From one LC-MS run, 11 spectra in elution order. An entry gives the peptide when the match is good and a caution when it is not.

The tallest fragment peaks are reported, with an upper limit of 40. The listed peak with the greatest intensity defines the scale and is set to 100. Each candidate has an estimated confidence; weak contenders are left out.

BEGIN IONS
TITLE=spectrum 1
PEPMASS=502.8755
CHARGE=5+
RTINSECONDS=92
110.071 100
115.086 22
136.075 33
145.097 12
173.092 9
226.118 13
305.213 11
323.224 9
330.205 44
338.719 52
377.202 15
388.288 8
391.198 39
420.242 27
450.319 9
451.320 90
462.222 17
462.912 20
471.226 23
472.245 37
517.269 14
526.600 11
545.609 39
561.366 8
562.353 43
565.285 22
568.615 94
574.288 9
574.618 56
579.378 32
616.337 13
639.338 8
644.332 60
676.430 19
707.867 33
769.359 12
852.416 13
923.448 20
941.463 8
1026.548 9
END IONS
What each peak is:
110.071: immonium H
451.320: y1
644.332: b3
574.618: b13+++
338.719: y3++
330.205: y3-NH3++
562.353: y2-NH3
391.198: b4++
545.609: b12+++
472.245: b10+++
707.867: b10++
136.075: immonium Y
579.378: y2
420.242: b1
676.430: y3
852.416: b13-H2O++
616.337: a3
226.118: internal-PQ
145.097: internal-TA-CO
305.213: intact tag
526.600: b11+++
173.092: internal-TA
639.338: b9++
561.366: y2-H2O
Sequence: [TMTpro]-DSHHPARTAHYGSLPQK[TMTpro] (confidence 99%)
Modifications: a TMTpro tag on the N-terminus and a TMTpro tag on K17
Calculated monoisotopic mass: 2509.3435 Da
Precursor mass error: -1.0 ppm
Residues the ladder does not order: S2-H3, P5-A9

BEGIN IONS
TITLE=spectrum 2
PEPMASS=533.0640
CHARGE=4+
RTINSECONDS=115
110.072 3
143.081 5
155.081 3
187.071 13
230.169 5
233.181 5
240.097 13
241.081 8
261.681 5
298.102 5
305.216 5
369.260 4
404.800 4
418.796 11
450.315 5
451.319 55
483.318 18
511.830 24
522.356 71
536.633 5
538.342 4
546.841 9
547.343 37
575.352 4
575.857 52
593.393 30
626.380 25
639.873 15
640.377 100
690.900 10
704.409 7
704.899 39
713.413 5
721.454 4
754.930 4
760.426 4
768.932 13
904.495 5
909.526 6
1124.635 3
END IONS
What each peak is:
640.377: b7++
522.356: y2
451.319: y1
575.857: b6++
704.899: b8++
547.343: b5++
593.393: y3
511.830: b4++
483.318: b3++
187.071: internal-EG
768.932: b9++
418.796: b2++
305.216: intact tag
261.681: y2++
143.081: internal-AA
721.454: y4
538.342: b5-H2O++
369.260: b1++
Sequence: [TMTpro]-K[TMTpro]VEGAGEEQAAK[TMTpro] (confidence 99%)
Modifications: a TMTpro tag on the N-terminus, a TMTpro tag on K1 and a TMTpro tag on K12
Calculated monoisotopic mass: 2128.2310 Da
Precursor mass error: -1.9 ppm
Residues the ladder does not order: none

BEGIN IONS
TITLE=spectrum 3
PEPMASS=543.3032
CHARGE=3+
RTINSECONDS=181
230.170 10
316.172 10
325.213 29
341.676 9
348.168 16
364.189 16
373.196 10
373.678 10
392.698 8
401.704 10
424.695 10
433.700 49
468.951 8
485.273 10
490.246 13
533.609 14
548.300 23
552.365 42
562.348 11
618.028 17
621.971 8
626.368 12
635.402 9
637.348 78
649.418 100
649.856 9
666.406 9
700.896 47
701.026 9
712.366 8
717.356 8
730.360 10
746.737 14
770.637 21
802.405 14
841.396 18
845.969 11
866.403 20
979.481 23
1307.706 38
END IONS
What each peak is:
649.418: y3
552.365: y2
325.213: y3++
979.481: b7
548.300: b3
866.403: b6
Sequence: [TMTpro]-GADM[Oxidation]NGLPTK[TMTpro] (confidence 90%)
Modifications: a TMTpro tag on the N-terminus, oxidation on M4 and a TMTpro tag on K10
Calculated monoisotopic mass: 1626.8896 Da
Precursor mass error: -1.1 ppm
Residues the ladder does not order: G1-D3, M4-G6, T9-K10

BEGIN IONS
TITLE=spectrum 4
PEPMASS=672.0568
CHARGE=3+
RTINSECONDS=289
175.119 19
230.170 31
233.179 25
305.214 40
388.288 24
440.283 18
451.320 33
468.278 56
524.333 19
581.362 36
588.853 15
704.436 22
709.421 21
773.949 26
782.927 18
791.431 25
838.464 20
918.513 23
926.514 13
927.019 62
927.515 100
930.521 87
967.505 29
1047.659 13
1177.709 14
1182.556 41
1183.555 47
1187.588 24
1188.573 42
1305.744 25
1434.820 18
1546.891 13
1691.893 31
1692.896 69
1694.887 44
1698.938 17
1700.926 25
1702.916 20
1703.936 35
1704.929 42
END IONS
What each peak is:
468.278: b1
305.214: intact tag
581.362: b2
451.320: y1
967.505: b5
773.949: y10++
1305.744: y8
704.436: y3-NH3
709.421: b3
838.464: b4
524.333: y6++
440.283: a1
588.853: y7++
1047.659: y6
1546.891: y10
Sequence: [TMTpro]-YLQEEVNINRK[TMTpro] (confidence 99%)
Modifications: a TMTpro tag on the N-terminus and a TMTpro tag on K11
Calculated monoisotopic mass: 2013.1504 Da
Precursor mass error: -0.9 ppm
Residues the ladder does not order: V6-R10

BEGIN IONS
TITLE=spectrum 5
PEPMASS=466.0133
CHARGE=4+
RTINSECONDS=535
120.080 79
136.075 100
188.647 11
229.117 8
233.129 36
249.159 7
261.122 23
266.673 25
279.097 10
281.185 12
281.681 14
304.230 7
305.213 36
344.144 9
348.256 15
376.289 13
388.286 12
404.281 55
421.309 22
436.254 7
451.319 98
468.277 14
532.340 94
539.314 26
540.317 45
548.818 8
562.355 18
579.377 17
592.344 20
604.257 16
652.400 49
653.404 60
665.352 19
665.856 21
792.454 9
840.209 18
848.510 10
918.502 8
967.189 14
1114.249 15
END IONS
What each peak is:
136.075: immonium Y
451.319: y1
532.340: b2
120.080: immonium F
404.281: b1
305.213: intact tag
233.129: internal-PY-CO
261.122: internal-PY
665.856: y8++ isotope
665.352: y8++
562.355: y2-NH3
579.377: y2
604.257: internal-PYLDD
281.681: y2-NH3++
376.289: a1
792.454: b4
344.144: internal-LDD
229.117: internal-LD
Sequence: [TMTpro]-VQPYLDDFQK[TMTpro] (confidence 99%)
Modifications: a TMTpro tag on the N-terminus and a TMTpro tag on K10
Calculated monoisotopic mass: 1860.0278 Da
Precursor mass error: -2.0 ppm
Residues the ladder does not order: P3-Y4, L5-F8

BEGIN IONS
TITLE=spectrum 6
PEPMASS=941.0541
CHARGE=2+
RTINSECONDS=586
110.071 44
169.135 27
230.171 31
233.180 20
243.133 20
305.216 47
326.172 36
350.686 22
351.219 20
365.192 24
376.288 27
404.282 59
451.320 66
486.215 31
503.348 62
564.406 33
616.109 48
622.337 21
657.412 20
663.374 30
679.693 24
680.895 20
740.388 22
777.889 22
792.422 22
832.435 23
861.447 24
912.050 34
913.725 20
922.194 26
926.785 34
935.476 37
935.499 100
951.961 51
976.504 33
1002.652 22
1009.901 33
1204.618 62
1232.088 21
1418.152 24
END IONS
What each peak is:
451.320: y1
1204.618: b8
503.348: b2
404.282: b1
305.216: intact tag
326.172: internal-PVE
564.406: y2
976.504: b6
663.374: b3
376.288: a1
861.447: b5-H2O
792.422: b4
1002.652: y6
Sequence: [TMTpro]-VVC[Carbamidomethyl]ESPVEIIK[TMTpro] (confidence 99%)
Modifications: a TMTpro tag on the N-terminus, carbamidomethylation on C3 and a TMTpro tag on K11
Calculated monoisotopic mass: 1880.0938 Da
Precursor mass error: -0.1 ppm
Residues the ladder does not order: V7-E8

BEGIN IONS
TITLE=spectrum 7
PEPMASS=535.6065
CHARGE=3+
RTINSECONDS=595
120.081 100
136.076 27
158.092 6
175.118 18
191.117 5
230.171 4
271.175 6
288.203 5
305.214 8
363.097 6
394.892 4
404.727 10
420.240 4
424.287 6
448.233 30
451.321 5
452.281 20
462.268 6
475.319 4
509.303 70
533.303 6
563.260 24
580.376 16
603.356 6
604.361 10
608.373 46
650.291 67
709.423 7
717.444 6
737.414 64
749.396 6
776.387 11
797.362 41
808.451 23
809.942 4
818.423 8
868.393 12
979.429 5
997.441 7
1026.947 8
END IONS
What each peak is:
120.081: immonium F
509.303: b2
650.291: y5
737.414: b4
608.373: b3
797.362: y6
448.233: y3
563.260: y4
808.451: b5
452.281: b1
175.118: y1
580.376: a3
868.393: y7
305.214: intact tag
997.441: y8
709.423: a4
158.092: y1-NH3
363.097: internal-SDC[Carbamidomethyl]
424.287: a1
271.175: y2-NH3
288.203: y2
979.429: y8-H2O
Sequence: [TMTpro]-FGVEAFSDC[Carbamidomethyl]LR (confidence 99%)
Modifications: a TMTpro tag on the N-terminus and carbamidomethylation on C9
Calculated monoisotopic mass: 1603.7989 Da
Precursor mass error: -0.8 ppm
Residues the ladder does not order: none

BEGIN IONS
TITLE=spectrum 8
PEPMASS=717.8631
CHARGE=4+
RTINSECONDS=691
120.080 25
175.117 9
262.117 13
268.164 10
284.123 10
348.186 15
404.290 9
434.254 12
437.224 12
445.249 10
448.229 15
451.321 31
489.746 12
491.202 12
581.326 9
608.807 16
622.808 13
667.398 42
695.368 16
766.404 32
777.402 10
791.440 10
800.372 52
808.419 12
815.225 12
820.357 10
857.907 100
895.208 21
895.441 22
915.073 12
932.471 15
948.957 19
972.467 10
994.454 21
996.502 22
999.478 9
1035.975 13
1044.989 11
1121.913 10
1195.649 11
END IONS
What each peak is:
857.907: b12++
667.398: y3
766.404: b4
451.321: y1
120.080: immonium F
895.441: b5
996.502: b6
994.454: b14++
695.368: b3
1035.975: b15-H2O++
262.117: internal-FN
434.254: b1
1044.989: b15++
581.326: b2
Sequence: [TMTpro]-EFNAETFTFHADIC[Carbamidomethyl]TLSEK[TMTpro] (confidence 99%)
Modifications: a TMTpro tag on the N-terminus, carbamidomethylation on C14 and a TMTpro tag on K19
Calculated monoisotopic mass: 2867.4297 Da
Precursor mass error: -2.2 ppm
Residues the ladder does not order: F7-D12, I13-C14, S17-E18

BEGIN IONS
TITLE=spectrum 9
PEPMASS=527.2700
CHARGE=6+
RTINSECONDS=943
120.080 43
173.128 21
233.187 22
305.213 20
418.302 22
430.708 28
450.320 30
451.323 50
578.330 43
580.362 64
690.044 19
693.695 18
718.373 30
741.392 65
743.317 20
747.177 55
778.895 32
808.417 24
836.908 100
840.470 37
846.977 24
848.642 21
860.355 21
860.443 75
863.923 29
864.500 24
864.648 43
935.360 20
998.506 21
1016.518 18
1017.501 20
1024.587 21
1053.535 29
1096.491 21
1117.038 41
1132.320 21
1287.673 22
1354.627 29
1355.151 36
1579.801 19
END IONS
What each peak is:
741.392: b3
580.362: y2
451.323: y1
120.080: immonium F
578.330: b2
840.470: b4
1053.535: precursor+++
863.923: y14-NH3++
808.417: y13++
418.302: b1
1024.587: b6
1579.801: precursor++
Sequence: [TMTpro]-LC[Carbamidomethyl]YVALDFEQEMATAASSSSLEK[TMTpro] (confidence 90%)
Modifications: a TMTpro tag on the N-terminus, carbamidomethylation on C2 and a TMTpro tag on K23
Calculated monoisotopic mass: 3157.5808 Da
Precursor mass error: -1.4 ppm
Residues the ladder does not order: A5-L6, D7-Q10, E11-L21

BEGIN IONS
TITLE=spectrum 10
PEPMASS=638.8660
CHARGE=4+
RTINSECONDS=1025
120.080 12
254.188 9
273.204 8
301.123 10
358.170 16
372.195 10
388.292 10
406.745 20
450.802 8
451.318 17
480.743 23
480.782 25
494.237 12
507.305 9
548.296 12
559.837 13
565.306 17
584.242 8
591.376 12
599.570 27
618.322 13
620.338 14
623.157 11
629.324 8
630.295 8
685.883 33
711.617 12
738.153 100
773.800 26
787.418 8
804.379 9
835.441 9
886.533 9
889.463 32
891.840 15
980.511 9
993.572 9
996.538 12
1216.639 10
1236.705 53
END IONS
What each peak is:
451.318: y1
120.080: immonium F
548.296: b2
787.418: b5
Sequence: [TMTpro]-ENAPAIIFIDEIDAIATK[TMTpro] (confidence 55%)

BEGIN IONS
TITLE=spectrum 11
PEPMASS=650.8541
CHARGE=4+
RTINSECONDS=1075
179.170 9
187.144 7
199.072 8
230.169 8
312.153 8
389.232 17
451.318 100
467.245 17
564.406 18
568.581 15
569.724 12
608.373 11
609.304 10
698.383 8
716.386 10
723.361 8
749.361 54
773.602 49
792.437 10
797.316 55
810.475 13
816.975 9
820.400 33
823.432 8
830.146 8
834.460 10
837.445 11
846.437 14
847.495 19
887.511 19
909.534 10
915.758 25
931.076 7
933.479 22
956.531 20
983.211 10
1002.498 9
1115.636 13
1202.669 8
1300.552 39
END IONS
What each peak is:
451.318: y1
749.361: b4
820.400: b5
933.479: b6
564.406: y2
810.475: y4
834.460: y12++
909.534: y5
1002.498: b7-H2O
Sequence: [TMTpro]-DAEEAISQTIDTIVDMIK[TMTpro] (confidence 90%)
Modifications: a TMTpro tag on the N-terminus and a TMTpro tag on K18
Calculated monoisotopic mass: 2599.3912 Da
Precursor mass error: -1.5 ppm
Residues the ladder does not order: D1-E4, S7-I13, D15-M16

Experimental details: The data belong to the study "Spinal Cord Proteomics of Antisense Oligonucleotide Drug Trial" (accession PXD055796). Species of origin: Homo sapiens. Experimental condition: run type: fraction series; material: spinal cord tissue; extract: high-pH reversed-phase peptide fraction; fraction: 87. Digestion enzyme: trypsin. MS/MS on Orbitrap Astral, fragmentation by HCD.